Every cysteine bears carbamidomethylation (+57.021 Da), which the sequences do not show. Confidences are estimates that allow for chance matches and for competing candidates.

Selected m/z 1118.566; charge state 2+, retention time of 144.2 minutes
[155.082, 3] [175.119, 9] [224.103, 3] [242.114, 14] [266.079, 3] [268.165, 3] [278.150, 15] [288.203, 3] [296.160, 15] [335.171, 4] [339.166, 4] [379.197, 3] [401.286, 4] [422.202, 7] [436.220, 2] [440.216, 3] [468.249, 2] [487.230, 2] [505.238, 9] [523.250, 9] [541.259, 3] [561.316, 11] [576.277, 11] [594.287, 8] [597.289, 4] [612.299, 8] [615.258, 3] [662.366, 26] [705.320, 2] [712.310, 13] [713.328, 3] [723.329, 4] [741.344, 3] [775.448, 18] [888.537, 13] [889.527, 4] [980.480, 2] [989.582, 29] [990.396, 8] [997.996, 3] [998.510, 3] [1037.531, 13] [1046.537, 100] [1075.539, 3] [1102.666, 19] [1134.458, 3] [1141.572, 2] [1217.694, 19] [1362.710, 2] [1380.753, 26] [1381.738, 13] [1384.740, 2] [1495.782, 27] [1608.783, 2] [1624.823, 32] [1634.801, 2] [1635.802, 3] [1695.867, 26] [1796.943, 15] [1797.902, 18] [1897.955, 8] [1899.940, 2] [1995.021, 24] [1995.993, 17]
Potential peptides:
1. SGPPTTAEDYDITLLTCLLR 99%
PTMs: only the fixed ones
Theoretical neutral mass: 2235.1093 Da
Bonds covered: 18 of 19
Neutral mass: 2235.117 Da
Fragment assignments: 175.119 y1+, 288.203 y2+, 401.286 y3+, 561.316 y4+, 662.366 y5+, 775.448 y6+, 888.537 y7+, 989.582 y8+, 1102.666 y9+, 1217.694 y10+, 1380.753 y11+, 1495.782 y12+, 1624.823 y13+, 1695.867 y14+, 1897.955 y16+, 1995.021 y17+, 997.996 y17++, 1046.537 y18++, 242.114 b3+, 339.166 b4+, 440.216 b5+, 541.259 b6+, 612.299 b7+, 741.344 b8+, 1134.458 b11+, 1037.531 y18-H2O++, 224.103 b3-H2O+, 422.202 b5-H2O+, 523.250 b6-H2O+, 594.287 b7-H2O+, 723.329 b8-H2O+, 155.082 internal-GP, 278.150 internal-PPT-H2O, 296.160 internal-PPT, 468.249 internal-PPTTA, 597.289 internal-PPTTAE, 615.258 internal-PTTAED

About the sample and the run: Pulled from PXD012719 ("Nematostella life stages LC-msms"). Organism of origin: Nematostella vectensis. enzyme=trypsin. Instrument: Q Exactive, HCD.